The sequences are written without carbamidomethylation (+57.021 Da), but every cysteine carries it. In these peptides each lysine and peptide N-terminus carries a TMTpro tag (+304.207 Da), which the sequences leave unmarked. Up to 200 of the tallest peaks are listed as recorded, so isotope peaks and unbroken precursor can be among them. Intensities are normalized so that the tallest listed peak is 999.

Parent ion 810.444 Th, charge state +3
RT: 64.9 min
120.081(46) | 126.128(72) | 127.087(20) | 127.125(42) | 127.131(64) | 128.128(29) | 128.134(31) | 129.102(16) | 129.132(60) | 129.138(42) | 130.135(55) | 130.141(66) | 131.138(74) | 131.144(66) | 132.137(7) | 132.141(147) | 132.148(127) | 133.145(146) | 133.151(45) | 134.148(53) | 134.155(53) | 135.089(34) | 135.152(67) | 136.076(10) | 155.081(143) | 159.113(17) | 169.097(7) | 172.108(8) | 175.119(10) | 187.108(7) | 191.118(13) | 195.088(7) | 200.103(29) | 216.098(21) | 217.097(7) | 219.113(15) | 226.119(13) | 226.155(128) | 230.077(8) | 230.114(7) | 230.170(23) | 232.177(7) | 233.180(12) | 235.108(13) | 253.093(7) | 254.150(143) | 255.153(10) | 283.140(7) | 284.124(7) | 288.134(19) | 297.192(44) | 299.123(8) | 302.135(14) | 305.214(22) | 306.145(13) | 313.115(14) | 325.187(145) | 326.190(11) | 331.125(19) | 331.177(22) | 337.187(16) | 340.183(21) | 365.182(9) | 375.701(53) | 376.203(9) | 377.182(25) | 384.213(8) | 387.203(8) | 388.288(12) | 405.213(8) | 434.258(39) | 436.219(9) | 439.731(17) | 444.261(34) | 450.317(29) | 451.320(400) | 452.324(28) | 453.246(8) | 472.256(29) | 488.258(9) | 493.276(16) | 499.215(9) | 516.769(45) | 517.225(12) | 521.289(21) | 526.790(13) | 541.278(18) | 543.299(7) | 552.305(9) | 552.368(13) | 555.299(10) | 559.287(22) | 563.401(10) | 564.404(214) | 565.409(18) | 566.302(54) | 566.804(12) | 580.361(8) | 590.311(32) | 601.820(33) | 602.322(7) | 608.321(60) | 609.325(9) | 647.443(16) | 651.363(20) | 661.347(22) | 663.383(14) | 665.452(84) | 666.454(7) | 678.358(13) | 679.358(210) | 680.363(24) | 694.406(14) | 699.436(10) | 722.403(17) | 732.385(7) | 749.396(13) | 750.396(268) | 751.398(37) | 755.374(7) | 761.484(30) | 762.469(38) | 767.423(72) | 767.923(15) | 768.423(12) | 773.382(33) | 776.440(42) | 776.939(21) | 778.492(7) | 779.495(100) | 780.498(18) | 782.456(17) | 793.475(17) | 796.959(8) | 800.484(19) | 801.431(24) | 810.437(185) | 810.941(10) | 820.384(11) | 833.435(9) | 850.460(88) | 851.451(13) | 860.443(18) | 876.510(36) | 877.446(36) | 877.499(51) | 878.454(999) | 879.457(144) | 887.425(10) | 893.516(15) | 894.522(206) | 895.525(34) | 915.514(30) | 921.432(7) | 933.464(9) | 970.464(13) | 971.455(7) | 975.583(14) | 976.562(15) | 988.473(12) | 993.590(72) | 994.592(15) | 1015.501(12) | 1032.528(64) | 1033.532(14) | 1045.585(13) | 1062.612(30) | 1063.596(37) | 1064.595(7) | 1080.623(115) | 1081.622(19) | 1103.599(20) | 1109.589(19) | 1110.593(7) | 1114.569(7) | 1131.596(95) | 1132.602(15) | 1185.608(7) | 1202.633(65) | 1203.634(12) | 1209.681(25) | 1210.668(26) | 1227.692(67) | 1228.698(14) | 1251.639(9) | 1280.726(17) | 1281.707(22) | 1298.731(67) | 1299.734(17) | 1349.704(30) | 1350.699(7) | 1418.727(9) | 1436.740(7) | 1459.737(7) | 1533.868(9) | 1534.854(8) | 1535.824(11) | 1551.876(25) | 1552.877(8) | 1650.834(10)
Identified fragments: y1+ +K 451.320; y2+ +I 564.404; y3+ +T 665.452; y4+ +N 779.495; y5+ +D 894.522; y6+ +V 993.590; y7+ +S 1080.623; y8+ +F 1227.692; y9+ +A 1298.731; y12+ +PGV 1551.876; y12++ 776.440; b1+ +E 434.258; b2+ +S 521.289; b3+ +S 608.321; b4+ +A 679.358; b5+ +A 750.396; b6+ +Q 878.454; b8+ +PG 1032.528; b9+ +V 1131.596; b10+ +A 1202.633; b11+ +F 1349.704; b12+ +S 1436.740; b14+ +VD 1650.834; y3-H2O+ 647.443; y4-H2O+ 761.484; y4-NH3+ 762.469; y5-H2O+ 876.510; y5-NH3+ 877.499; y6-H2O+ 975.583; y6-NH3+ 976.562; y7-H2O+ 1062.612; y7-NH3+ 1063.596; y8-H2O+ 1209.681; y8-NH3+ 1210.668; y9-H2O+ 1280.726; y9-NH3+ 1281.707; y12-H2O+ 1533.868; b3-H2O+ 590.311; b4-H2O+ 661.347; b5-H2O+ 732.385; b6-H2O+ 860.443; b8-NH3+ 1015.501; b9-NH3+ 1114.569; b10-NH3+ 1185.608; b12-H2O+ 1418.727; a4+ 651.363; a5+ 722.403; a6+ 850.460; a9+ 1103.599; internal PG-CO 127.087; internal PG 155.081; internal SV-CO 159.113; internal SV-H2O 169.097; internal AQ-CO 172.108; internal SV 187.108; internal AF-CO 191.118; internal AQ 200.103; internal NT 216.098; internal FS-H2O 217.097; internal AF 219.113; internal QP 226.119; internal DN 230.077; internal SAA 230.114; internal FS 235.108; internal PGV 254.150; internal QPG 283.140; internal SVD-H2O 284.124; internal AFS-H2O 288.134; internal SVD 302.135; internal AFS 306.145; internal DNT-H2O 313.115; internal PGVA 325.187; internal DNT 331.125; internal VAFS 405.213; internal PGVAF 472.256; internal PGVAFS 559.287; imm(F) 120.081; cleaved tag 305.214; tag reporter 126.128; tag reporter 127.125; tag reporter 127.131; tag reporter 128.128; tag reporter 128.134; tag reporter 129.132; tag reporter 129.138; tag reporter 130.135; tag reporter 130.141; tag reporter 131.138; tag reporter 131.144; tag reporter 132.137; tag reporter 132.141; tag reporter 132.148; tag reporter 133.145; tag reporter 133.151; tag reporter 134.148; tag reporter 134.155; tag reporter 135.152; internal PGV isotope 255.153; internal PGVA isotope 326.190; y1+ isotope 452.324; y2+ isotope 565.409; b3+ isotope 609.325; y3+ isotope 666.454; b4+ isotope 680.363; b5+ isotope 751.398; y12++ isotope 776.939; y4+ isotope 780.498; b6+ isotope 879.457; y5+ isotope 895.525; y6+ isotope 994.592; b8+ isotope 1033.532; y7-NH3+ isotope 1064.595; y7+ isotope 1081.622; b9+ isotope 1132.602; b10+ isotope 1203.634; y8+ isotope 1228.698; y9+ isotope 1299.734; b11+ isotope 1350.699; y12+ isotope 1552.877
Top hit: ESSAAQPGVAFSVDNTIK - 99%
PTMs: only the fixed ones | Elemental formula: C94[13C]14H175N23[15N]4O35 | Matched intensity: 80% | Cleavages seen: 16 of 17 | Protein match: Leucine-rich repeat protein SHOC-2 (Shoc2, O88520) | Location: 56-73 | Precursor neutral mass: 2428.310 Da | Order taken from the database: P7-G8

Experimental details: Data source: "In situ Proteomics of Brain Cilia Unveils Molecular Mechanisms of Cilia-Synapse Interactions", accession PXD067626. The sample comes from Mus musculus. Sample details: extract: streptavidin-enriched biotinylated proteins; fraction: fraction 5. Digestion of the proteins employed trypsin. The fragmentation method was HCD.